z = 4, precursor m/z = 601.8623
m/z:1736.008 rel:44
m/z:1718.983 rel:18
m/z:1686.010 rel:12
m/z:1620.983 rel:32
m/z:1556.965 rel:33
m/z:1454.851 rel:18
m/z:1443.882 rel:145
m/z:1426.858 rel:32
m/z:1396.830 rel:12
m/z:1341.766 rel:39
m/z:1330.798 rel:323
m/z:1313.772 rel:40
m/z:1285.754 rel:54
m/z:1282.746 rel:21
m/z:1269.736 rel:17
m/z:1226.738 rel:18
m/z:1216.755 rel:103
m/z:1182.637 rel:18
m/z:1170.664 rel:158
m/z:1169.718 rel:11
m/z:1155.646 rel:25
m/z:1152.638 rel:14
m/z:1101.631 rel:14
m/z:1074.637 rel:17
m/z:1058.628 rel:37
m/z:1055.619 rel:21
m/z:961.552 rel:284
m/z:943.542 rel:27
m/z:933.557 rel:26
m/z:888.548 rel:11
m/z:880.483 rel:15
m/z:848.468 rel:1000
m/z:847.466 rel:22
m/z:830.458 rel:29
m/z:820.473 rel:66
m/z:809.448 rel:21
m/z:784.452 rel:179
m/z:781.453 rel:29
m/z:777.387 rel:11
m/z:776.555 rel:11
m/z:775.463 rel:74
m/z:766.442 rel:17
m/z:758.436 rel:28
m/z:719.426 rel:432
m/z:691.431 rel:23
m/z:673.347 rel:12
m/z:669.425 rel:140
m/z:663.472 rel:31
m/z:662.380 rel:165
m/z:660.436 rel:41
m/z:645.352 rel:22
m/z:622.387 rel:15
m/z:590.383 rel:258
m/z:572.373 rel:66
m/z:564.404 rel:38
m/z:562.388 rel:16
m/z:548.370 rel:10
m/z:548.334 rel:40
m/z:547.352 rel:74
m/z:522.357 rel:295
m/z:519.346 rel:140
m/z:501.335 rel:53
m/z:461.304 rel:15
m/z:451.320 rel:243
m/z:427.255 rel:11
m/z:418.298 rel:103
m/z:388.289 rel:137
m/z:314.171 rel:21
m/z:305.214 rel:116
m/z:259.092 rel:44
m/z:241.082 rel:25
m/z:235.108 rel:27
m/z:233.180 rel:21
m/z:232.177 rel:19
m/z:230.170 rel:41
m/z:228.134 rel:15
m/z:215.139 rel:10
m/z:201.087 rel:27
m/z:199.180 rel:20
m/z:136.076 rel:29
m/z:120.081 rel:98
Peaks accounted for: 848.468 (b5), 719.426 (b4), 1330.798 (y6), 522.357 (y2), 961.552 (b6), 590.383 (b3), 451.320 (y1), 784.452 (y4), 662.380 (int. NK[TMTpro]D), 1170.664 (b8-18), 1443.882 (y7), 669.425 (y3), 519.346 (b2), 305.214 (tag ion), 1216.755 (y5), 418.298 (b1), 120.081 (imm. F), 775.463 (int. LNK[TMTpro]D), 547.352 (int. NK[TMTpro]), 572.373 (b3-18), 820.473 (a5), 501.335 (b2-18), 259.092 (int. EE), 1736.008 (b10), 660.436 (int. LNK[TMTpro]), 1313.772 (y6-17), 548.334 (int. K[TMTpro]D), 1556.965 (y8), 1426.858 (y7-17), 1620.983 (b9), 830.458 (b5-18), 201.087 (int. AE), 943.542 (y11^2), 933.557 (a6), 241.082 (int. EE-18), 691.431 (a4), 809.448 (int. NK[TMTpro]DF), 1718.983 (b10-17), 1074.637 (b7), 766.442 (y4-18), 562.388 (a3), 228.134 (int. LN), 1686.010 (y9)
Rank 1: [TMTpro]-LTAEELLNK[TMTpro]DFAK[TMTpro]
Confidence: secure
Chemical formula: C91[13C]21H185N19[15N]6O31
Calculated mass: 2403.4195 Da
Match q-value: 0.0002
Measured neutral mass: 2403.420 Da
Order not fixed by the main ion series: none

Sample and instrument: Taxonomy: Rattus norvegicus. The sample: material: hippocampus; time: aged (70 weeks old at start); tmt mix: ethanol gavage and water gavage rats; fraction: 10. Digestion enzyme: trypsin. Spectra were acquired on Q Exactive HF.